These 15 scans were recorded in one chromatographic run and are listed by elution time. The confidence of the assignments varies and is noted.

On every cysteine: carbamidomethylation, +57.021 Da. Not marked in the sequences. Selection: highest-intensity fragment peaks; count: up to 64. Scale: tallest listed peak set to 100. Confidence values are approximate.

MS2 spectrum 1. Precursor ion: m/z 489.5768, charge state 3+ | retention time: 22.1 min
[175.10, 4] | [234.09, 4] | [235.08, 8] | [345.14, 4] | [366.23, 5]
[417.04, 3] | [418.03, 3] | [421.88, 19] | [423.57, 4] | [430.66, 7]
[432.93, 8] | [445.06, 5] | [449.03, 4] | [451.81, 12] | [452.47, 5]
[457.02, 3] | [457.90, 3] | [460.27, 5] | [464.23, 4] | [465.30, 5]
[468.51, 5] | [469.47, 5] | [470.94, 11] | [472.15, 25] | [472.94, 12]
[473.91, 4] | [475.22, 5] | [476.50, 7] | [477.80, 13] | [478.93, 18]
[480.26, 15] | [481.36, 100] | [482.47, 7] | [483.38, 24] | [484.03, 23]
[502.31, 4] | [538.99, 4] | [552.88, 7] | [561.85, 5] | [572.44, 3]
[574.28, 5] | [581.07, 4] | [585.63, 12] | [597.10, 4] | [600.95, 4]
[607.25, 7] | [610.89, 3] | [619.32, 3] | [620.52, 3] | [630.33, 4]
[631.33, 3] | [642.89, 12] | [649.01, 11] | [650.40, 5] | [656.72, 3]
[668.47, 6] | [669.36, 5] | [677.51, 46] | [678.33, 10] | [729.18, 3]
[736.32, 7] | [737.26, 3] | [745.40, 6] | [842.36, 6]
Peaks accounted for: 175.10 (y1) | 345.14 (y3) | 421.88 (b8-H2O^2) | 432.93 (y7^2) | 483.38 (y8^2) | 502.31 (b5) | 607.25 (y5) | 649.01 (y11^2) | 677.51 (y12^2) | 736.32 (y6) | 737.26 (y6 iso1)
Sequences that fit:
1. IGGHHTQEDFAVR [very strong]
PTMs: none; Precursor error: +1.6 ppm; Precursor neutral mass: 1465.709 Da

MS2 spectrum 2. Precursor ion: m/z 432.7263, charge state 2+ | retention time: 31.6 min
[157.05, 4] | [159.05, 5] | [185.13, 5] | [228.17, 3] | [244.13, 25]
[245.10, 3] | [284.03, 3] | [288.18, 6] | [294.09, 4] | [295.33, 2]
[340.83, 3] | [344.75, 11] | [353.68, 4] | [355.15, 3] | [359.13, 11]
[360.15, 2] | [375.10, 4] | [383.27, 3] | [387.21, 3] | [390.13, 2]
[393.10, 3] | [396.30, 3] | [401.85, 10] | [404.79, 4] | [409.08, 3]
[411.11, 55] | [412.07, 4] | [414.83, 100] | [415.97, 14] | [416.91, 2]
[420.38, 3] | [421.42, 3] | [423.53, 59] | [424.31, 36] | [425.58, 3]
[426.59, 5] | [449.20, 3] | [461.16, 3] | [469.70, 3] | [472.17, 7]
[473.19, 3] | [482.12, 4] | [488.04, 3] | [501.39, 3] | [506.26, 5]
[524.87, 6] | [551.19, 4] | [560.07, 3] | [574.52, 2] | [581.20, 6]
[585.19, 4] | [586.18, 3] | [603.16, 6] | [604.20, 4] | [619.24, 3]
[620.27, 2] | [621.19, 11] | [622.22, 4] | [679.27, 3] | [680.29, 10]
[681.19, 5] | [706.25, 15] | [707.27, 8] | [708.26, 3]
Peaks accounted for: 159.05 (b2) | 244.13 (y2) | 344.75 (y6-H2O^2) | 359.13 (y3) | 360.15 (y3 iso1) | 375.10 (b4-H2O) | 393.10 (b4) | 423.53 (p-H2O^2) | 472.17 (y4) | 506.26 (b5) | 619.24 (y5) | 621.19 (b6) | 622.22 (b6 iso1) | 706.25 (y6) | 707.27 (y6 iso1)
Sequences that fit:
1. GTSFLDPK [very strong]
PTMs: none; Precursor error: -1.0 ppm; Precursor neutral mass: 863.438 Da

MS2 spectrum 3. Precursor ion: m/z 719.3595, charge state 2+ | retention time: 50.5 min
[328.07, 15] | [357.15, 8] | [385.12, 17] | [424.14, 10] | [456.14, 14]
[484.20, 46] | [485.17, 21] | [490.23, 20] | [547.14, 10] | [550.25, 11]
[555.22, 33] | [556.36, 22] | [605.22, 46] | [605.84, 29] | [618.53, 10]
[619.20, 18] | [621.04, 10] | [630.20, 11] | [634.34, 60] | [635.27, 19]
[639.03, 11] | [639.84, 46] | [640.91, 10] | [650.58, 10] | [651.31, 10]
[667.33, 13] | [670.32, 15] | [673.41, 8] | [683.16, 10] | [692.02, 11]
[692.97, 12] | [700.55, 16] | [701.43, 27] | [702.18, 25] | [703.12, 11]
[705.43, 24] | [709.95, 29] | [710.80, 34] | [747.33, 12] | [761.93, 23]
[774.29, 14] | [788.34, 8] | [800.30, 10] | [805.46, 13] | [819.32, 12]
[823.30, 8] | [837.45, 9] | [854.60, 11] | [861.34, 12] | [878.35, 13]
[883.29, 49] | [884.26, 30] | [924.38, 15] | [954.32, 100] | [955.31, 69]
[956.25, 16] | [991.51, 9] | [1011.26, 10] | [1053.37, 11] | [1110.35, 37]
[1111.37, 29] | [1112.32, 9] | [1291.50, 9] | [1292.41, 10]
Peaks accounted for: 328.07 (b3) | 357.15 (a4 or y3-H2O) | 385.12 (b4) | 456.14 (a5) | 484.20 (b5) | 490.23 (y4) | 555.22 (b6) | 605.22 (y11^2) | 619.20 (y5) | 819.32 (b8) | 883.29 (y7) | 884.26 (y7 iso1) | 954.32 (y8) | 955.31 (y8 iso1) | 1053.37 (y9) | 1110.35 (y10) | 1111.37 (y10 iso1) | 1291.50 (b12)
Sequences that fit:
1. DLVGVAYTEDEVK [very strong]
PTMs: none; Precursor error: +0.7 ppm; Precursor neutral mass: 1436.704 Da

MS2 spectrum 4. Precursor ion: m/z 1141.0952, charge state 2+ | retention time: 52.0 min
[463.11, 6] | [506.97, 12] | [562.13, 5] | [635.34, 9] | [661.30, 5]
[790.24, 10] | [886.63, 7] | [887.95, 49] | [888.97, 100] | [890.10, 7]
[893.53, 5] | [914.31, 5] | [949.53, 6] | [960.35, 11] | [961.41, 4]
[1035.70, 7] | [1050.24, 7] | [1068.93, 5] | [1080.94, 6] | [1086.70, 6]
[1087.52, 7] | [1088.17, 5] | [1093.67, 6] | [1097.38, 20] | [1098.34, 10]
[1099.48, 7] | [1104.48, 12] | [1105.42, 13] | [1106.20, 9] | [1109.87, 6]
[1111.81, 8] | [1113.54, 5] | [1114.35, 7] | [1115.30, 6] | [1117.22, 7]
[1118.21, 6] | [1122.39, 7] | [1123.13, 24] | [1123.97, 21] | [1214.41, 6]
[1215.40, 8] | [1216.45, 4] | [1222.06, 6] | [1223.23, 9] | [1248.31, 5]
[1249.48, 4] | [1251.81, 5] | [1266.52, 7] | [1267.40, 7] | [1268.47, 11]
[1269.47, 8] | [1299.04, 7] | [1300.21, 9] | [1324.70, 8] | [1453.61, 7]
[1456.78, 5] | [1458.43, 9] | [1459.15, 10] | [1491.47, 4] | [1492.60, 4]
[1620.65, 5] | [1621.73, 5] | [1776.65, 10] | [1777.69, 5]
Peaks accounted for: 463.11 (y5) | 562.13 (y6) | 661.30 (y7) | 790.24 (y8) | 960.35 (y10) | 961.41 (y10 iso1) | 1097.38 (y11) | 1098.34 (y11 iso1) | 1105.42 (y22^2) | 1324.70 (y13) | 1453.61 (y14) | 1491.47 (b15) | 1492.60 (b15 iso1) | 1620.65 (b16) | 1621.73 (b16 iso1)
Sequences that fit:
1. ALAEAGLTTENIHAVEVVGSGSR [strong]
PTMs: none; Precursor error: +2.1 ppm; Precursor neutral mass: 2280.176 Da

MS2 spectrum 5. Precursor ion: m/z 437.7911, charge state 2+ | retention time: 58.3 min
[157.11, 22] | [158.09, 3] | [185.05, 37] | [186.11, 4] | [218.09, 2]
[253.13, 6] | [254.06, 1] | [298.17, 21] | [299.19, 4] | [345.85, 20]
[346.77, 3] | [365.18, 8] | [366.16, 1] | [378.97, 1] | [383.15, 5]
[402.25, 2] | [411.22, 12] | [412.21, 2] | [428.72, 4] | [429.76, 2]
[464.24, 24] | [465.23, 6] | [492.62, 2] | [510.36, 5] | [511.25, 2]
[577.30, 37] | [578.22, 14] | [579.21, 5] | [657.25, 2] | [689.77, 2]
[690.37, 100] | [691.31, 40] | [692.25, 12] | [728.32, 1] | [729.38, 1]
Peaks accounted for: 157.11 (a2) | 185.05 (b2) | 218.09 (y2) | 298.17 (b3) | 345.85 (y6^2) | 365.18 (y3) | 366.16 (y3 iso1) | 383.15 (a4) | 402.25 (y7^2) | 411.22 (b4) | 412.21 (b4 iso1) | 428.72 (p-H2O^2) | 464.24 (y4) | 465.23 (y4 iso1) | 510.36 (b5) | 511.25 (b5 iso1) | 577.30 (y5) | 578.22 (y5 iso1) | 657.25 (b6) | 690.37 (y6) | 691.31 (y6 iso1)
Sequences that fit:
1. ALLIVFAK [very strong]
PTMs: none; Precursor error: -1.3 ppm; Precursor neutral mass: 873.568 Da

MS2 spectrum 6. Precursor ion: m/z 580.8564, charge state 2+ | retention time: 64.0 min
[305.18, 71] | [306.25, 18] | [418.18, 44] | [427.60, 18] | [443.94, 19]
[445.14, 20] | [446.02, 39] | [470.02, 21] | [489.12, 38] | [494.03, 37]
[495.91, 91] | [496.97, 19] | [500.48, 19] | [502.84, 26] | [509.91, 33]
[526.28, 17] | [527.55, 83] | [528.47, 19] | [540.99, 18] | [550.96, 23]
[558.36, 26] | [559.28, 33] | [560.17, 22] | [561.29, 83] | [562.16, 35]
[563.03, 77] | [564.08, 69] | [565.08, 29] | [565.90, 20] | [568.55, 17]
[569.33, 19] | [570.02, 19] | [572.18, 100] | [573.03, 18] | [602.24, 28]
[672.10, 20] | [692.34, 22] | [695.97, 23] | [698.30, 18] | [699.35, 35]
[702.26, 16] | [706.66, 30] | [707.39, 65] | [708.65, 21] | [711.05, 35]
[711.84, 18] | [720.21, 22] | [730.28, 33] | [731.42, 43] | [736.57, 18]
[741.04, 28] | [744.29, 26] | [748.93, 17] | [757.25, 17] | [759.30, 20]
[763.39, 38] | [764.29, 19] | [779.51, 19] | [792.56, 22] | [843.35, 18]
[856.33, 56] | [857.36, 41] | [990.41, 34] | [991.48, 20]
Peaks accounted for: 305.18 (y3) | 418.18 (y4) | 489.12 (y5) | 495.91 (y9^2) | 559.28 (b5) | 602.24 (y6) | 672.10 (b6) | 730.28 (y7) | 843.35 (y8) | 856.33 (b8) | 990.41 (y9) | 991.48 (y9 iso1)
Sequences that fit:
1. VAFLQLAISAK [very strong]
PTMs: none; Precursor error: +1.5 ppm; Precursor neutral mass: 1159.698 Da

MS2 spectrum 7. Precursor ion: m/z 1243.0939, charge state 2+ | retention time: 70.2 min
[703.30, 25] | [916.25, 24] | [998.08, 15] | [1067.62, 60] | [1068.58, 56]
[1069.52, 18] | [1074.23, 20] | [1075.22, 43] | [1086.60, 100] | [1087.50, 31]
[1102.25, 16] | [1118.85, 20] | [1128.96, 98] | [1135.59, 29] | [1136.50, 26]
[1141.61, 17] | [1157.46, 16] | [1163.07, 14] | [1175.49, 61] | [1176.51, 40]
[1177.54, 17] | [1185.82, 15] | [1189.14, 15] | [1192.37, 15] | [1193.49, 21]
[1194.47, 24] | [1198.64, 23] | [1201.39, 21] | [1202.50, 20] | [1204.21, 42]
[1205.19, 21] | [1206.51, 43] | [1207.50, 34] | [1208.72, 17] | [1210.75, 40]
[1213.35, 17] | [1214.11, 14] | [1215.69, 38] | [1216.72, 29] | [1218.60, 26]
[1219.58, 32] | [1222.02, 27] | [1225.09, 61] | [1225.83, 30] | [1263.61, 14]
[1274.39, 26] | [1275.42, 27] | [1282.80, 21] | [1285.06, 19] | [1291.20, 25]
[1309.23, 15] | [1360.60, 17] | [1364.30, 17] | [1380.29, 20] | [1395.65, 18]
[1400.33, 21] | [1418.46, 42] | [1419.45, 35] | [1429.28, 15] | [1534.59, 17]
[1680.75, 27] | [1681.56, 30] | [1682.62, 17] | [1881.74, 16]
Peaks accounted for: 703.30 (y6) | 916.25 (y8) | 1067.62 (b10) | 1074.23 (y10) | 1128.96 (y22^2) | 1157.46 (y11-H2O) | 1175.49 (y11) | 1176.51 (y11 iso1) | 1193.49 (b12-H2O) | 1274.39 (y12) | 1418.46 (y14) | 1419.45 (y14 iso1) | 1680.75 (y16) | 1681.56 (y16 iso1)
Sequences that fit:
1. EVGGDFSIFDGSVTGTNVELQEGK [strong]
PTMs: none; Precursor error: +3.1 ppm; Precursor neutral mass: 2484.173 Da

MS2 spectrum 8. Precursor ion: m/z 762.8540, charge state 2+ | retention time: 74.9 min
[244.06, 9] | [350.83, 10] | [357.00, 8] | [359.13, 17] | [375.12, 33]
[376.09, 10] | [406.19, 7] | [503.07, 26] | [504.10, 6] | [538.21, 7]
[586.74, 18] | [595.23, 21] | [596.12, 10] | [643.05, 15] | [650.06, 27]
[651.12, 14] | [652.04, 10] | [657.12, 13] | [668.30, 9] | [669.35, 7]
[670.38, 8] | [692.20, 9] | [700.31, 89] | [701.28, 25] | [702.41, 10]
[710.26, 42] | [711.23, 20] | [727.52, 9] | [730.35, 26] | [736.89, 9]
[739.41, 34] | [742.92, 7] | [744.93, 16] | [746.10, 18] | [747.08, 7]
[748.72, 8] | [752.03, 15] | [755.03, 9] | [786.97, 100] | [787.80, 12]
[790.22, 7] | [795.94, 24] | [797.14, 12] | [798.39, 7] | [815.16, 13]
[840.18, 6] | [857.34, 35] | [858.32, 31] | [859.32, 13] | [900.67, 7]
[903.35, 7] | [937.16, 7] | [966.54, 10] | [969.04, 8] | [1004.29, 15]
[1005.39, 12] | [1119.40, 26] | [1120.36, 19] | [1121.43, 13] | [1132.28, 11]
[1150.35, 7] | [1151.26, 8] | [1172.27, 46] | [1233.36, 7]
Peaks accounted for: 357.00 (y3-H2O) | 375.12 (y3) | 376.09 (y3 iso1) | 406.19 (b3) | 503.07 (b4-H2O) | 538.21 (y4) | 595.23 (y5) | 596.12 (y5 iso1) | 668.30 (b5) | 692.20 (y6-H2O) | 710.26 (y6) | 711.23 (y6 iso1) | 815.16 (b6) | 840.18 (y7-NH3) | 857.34 (y7) | 1004.29 (y8) | 1005.39 (y8 iso1) | 1119.40 (y9) | 1120.36 (y9 iso1) | 1132.28 (b9-H2O) | 1150.35 (b9)
Sequences that fit:
1. EYIDFFDGYSLR [very strong]
PTMs: none; Precursor error: +0.1 ppm; Precursor neutral mass: 1523.693 Da

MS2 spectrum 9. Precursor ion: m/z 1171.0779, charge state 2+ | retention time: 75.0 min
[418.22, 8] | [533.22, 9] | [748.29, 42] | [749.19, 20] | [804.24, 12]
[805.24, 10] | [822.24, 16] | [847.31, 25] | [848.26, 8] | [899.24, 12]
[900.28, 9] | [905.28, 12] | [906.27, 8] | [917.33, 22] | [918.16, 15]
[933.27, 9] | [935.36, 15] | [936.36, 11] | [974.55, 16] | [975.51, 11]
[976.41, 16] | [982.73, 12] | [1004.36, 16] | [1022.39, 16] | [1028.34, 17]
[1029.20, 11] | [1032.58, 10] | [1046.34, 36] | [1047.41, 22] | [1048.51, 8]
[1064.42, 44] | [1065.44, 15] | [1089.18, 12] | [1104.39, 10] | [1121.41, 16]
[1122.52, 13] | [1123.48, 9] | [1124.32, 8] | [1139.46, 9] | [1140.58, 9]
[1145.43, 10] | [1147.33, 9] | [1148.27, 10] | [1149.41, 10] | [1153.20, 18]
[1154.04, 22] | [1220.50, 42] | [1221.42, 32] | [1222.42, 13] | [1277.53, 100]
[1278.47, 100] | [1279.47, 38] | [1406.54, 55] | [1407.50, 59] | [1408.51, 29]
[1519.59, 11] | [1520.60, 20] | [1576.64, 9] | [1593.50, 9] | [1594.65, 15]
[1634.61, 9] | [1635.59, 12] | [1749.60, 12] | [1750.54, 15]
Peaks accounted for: 418.22 (y4) | 533.22 (y5) | 748.29 (y7) | 749.19 (y7 iso1) | 804.24 (b7-H2O) | 822.24 (b7) | 847.31 (y8) | 848.26 (y8 iso1) | 917.33 (b8-H2O) | 918.16 (b8-H2O iso1) | 935.36 (b8) | 936.36 (b8 iso1) | 976.41 (y9) | 1046.34 (b9-H2O) | 1047.41 (b9-H2O iso1) | 1064.42 (b9) | 1065.44 (b9 iso1) | 1121.41 (b10) | 1122.52 (b10 iso1) | 1123.48 (y10) | 1124.32 (y10 iso1) | 1220.50 (y11) | 1221.42 (y11 iso1) | 1277.53 (y12) | 1278.47 (y12 iso1) | 1406.54 (y13) | 1407.50 (y13 iso1) | 1519.59 (y14) | 1634.61 (y15) | 1749.60 (y16) | 1750.54 (y16 iso1)
Sequences that fit:
1. LTYTLDDIEGPFEVSQDGTIK [very strong]
PTMs: none; Precursor error: +1.7 ppm; Precursor neutral mass: 2340.141 Da

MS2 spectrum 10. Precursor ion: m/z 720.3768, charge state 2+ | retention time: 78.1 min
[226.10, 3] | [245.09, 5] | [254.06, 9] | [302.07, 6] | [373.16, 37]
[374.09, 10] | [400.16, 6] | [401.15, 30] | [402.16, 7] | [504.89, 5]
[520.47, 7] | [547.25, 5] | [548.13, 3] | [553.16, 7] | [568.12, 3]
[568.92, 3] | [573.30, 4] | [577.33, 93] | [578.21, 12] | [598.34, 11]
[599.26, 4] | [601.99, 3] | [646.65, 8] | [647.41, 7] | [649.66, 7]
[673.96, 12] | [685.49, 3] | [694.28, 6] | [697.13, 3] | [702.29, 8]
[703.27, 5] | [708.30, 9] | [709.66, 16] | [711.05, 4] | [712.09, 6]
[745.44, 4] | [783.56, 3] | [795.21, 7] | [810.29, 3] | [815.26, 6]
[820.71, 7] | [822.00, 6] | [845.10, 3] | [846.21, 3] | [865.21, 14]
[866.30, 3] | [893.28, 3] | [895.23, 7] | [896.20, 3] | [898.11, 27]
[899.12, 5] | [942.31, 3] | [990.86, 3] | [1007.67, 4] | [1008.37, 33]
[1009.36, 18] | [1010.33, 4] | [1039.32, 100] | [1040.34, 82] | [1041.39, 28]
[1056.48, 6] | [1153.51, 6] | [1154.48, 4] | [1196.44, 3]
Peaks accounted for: 245.09 (b2) | 302.07 (b3) | 373.16 (a4) | 400.16 (y3) | 401.15 (b4) | 402.16 (b4 iso1) | 547.25 (y4) | 598.34 (y10^2) | 646.65 (y11^2) | 694.28 (y5) | 795.21 (y6) | 865.21 (a8) | 893.28 (b8) | 942.31 (y7) | 1039.32 (y8)
Sequences that fit:
1. FPGVPFTFFPQR [very strong]
PTMs: none; Precursor error: -0.5 ppm; Precursor neutral mass: 1438.739 Da

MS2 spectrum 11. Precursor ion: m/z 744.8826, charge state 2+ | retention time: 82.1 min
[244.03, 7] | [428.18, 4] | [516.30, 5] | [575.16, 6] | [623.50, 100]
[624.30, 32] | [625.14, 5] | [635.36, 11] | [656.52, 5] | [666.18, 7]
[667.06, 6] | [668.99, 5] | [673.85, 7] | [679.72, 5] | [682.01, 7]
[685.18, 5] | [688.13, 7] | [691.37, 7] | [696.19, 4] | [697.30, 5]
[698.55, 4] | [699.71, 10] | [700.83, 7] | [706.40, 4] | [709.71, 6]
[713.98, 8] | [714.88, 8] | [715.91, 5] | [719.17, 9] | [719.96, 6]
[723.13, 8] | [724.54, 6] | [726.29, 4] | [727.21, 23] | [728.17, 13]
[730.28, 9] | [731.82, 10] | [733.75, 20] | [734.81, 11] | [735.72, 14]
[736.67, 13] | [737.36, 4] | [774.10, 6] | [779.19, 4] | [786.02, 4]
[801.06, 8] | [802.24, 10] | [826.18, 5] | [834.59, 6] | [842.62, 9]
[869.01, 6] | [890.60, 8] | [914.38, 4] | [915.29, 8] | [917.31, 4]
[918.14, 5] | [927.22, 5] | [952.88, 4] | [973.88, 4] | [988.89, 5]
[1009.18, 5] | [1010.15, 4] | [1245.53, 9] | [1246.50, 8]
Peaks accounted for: 244.03 (b2) | 428.18 (b4) | 575.16 (b5) | 623.50 (y11^2) | 688.13 (b6) | 696.19 (y6-H2O) | 697.30 (y6-NH3) | 713.98 (y6) | 735.72 (p-H2O^2) | 801.06 (y7) | 914.38 (y8) | 1245.53 (y11) | 1246.50 (y11 iso1)
Sequences that fit:
1. GWPSFLSAYFVSK [strong]
PTMs: none; Precursor error: +3.9 ppm; Precursor neutral mass: 1487.751 Da

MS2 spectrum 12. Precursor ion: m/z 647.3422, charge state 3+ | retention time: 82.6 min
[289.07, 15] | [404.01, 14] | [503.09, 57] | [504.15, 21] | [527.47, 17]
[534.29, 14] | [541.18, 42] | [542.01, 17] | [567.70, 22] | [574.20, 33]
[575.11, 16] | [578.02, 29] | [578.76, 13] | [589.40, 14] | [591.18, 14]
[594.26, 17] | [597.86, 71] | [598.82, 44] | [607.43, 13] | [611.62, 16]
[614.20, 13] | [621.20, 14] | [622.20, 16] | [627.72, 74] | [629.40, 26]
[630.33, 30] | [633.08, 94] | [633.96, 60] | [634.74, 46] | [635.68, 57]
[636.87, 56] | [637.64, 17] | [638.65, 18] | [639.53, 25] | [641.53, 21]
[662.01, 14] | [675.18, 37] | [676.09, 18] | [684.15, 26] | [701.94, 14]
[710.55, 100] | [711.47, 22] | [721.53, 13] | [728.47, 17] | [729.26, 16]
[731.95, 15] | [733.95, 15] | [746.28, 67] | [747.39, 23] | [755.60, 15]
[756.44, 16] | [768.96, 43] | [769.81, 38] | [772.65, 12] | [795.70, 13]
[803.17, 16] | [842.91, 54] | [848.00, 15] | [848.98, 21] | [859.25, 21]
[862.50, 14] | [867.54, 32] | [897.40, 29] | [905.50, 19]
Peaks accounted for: 289.07 (y3) | 404.01 (y4) | 503.09 (y5) | 504.15 (y5 iso1) | 541.18 (b9^2) | 574.20 (y6) | 575.11 (y6 iso1) | 597.86 (b10^2) | 633.08 (b11^2) | 641.53 (p-H2O^3) | 675.18 (y7) | 676.09 (y7 iso1) | 684.15 (b12^2) | 746.28 (y8) | 747.39 (y8 iso1) | 768.96 (b14^2) | 859.25 (y9) | 897.40 (b17^2)
Sequences that fit:
1. (ac)-TTHVPLQDFLATAVDAAK [very strong]
PTMs: acetylation on the N-terminus; Precursor error: -0.2 ppm; Precursor neutral mass: 1939.005 Da

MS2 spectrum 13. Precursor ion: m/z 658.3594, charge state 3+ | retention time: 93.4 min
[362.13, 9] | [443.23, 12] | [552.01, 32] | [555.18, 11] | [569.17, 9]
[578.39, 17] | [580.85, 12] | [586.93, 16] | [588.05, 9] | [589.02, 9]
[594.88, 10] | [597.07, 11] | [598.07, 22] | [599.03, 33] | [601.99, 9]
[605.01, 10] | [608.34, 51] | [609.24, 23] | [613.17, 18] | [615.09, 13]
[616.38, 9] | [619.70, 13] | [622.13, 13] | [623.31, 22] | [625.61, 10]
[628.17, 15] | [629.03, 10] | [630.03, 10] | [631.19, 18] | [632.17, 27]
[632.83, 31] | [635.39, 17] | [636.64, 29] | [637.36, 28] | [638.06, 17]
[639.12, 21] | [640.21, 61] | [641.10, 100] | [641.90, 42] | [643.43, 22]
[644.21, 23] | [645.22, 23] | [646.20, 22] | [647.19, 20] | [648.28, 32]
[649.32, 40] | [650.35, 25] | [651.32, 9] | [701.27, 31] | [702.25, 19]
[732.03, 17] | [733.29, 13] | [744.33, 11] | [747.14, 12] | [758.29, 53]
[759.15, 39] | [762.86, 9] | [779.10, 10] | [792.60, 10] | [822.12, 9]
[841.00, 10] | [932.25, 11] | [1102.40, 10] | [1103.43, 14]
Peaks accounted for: 362.13 (y3) | 552.01 (b10^2) | 608.34 (b11^2) | 631.19 (b6-NH3) | 648.28 (b6) | 701.27 (y6) | 747.14 (b7) | 758.29 (y7) | 1102.40 (b10)
Sequences that fit:
1. GYLQDAVLELLGPELSQK [strong]
PTMs: none; Precursor error: +2.4 ppm; Precursor neutral mass: 1972.056 Da

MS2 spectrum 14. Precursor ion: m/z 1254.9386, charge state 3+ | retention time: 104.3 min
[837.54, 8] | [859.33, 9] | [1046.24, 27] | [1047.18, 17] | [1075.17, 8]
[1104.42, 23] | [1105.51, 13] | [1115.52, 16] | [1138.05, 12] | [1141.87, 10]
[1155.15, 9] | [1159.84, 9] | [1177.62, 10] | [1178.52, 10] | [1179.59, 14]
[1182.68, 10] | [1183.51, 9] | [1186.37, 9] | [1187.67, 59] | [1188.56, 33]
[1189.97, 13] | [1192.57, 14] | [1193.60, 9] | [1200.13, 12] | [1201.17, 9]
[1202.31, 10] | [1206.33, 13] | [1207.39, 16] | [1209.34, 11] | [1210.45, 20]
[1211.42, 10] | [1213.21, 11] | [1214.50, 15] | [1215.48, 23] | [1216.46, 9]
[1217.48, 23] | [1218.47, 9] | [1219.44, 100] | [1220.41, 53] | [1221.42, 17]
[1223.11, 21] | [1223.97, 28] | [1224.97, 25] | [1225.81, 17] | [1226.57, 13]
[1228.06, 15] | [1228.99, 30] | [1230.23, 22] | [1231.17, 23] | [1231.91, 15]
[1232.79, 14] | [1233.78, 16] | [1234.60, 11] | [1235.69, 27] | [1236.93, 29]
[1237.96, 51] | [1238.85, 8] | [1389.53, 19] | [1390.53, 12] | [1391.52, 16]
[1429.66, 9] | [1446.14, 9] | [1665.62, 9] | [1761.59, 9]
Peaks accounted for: 1075.17 (y22^2) | 1104.42 (y12) | 1105.51 (y12 iso1) | 1138.05 (b21^2) | 1187.67 (b22^2) | 1219.44 (y13) | 1220.41 (y13 iso1) | 1223.11 (b23^2) | 1389.53 (y15) | 1390.53 (y15 iso1) | 1665.62 (b33^2) | 1761.59 (b16)
Sequences that fit:
1. NYPDPQALSDALTDLFDGLNNVAVDPNGGGFAAGQTK [weak]
Precursor neutral mass: 3761.794 Da

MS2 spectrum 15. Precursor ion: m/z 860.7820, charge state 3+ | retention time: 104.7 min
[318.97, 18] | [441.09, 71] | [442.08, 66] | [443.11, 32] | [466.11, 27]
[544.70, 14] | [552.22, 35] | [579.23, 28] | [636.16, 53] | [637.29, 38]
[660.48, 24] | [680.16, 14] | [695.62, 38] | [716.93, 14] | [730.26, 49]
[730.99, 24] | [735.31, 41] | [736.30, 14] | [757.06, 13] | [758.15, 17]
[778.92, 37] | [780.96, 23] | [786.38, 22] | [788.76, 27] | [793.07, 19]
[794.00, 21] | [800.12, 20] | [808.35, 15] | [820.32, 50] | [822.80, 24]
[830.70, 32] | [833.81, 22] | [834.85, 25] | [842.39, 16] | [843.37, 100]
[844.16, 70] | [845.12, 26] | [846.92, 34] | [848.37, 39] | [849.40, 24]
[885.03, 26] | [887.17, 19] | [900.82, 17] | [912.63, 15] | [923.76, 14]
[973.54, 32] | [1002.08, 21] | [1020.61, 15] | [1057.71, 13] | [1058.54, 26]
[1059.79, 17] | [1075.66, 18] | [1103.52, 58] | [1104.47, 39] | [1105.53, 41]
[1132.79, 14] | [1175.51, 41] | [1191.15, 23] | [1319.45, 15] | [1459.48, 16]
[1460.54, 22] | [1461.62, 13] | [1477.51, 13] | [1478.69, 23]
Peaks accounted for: 318.97 (y3 or y6^2) | 466.11 (y4) | 552.22 (y11^2) | 579.23 (y5) | 636.16 (y6) | 660.48 (b12^2) | 695.62 (y14^2) | 730.26 (b14-H2O^2) | 735.31 (y7) | 736.30 (y7 iso1) | 778.92 (b15-H2O^2) | 780.96 (y16^2) | 820.32 (b7) | 848.37 (y8) | 849.40 (y8 iso1) | 923.76 (b18^2) | 1058.54 (b21^2) | 1059.79 (y21^2) | 1103.52 (y11) | 1104.47 (y11 iso1) | 1175.51 (b23^2) | 1319.45 (b12) | 1477.51 (b14)
Sequences that fit:
1. VTYVEDIAEGLESAPSALVGLFSGR [very strong]
PTMs: none; Precursor error: +4.8 ppm; Precursor neutral mass: 2579.324 Da

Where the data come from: The digestion used trypsin. Fragmented by CID. MS2 resolution: low (0.5 m/z tolerance).